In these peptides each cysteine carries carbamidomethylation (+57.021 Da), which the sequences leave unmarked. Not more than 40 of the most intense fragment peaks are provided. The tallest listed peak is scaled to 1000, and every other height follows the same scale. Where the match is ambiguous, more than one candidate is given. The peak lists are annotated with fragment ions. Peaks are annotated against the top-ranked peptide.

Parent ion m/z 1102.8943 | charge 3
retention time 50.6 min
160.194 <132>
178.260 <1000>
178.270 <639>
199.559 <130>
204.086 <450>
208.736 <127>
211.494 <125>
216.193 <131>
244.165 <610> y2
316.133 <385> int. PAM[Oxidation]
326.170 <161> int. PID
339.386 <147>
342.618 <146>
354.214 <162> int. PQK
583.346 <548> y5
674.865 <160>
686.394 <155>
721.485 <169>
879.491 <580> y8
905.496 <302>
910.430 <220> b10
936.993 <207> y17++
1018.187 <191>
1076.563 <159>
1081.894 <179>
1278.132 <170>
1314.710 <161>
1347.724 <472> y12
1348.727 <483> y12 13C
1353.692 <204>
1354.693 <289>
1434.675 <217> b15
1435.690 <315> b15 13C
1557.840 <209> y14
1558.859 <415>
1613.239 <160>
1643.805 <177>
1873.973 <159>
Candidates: {"TPGPPSAQSSPIDAQPAM[Oxidation]PLPQKDPAQPLEPK": "60%"}
Observed mass: 3305.661 Da

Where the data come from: Sample details: organism: Papio (baboon). The peptides result from digestion with trypsin. Peptides were fragmented with HCD and the spectra were recorded on Orbitrap Fusion Lumos.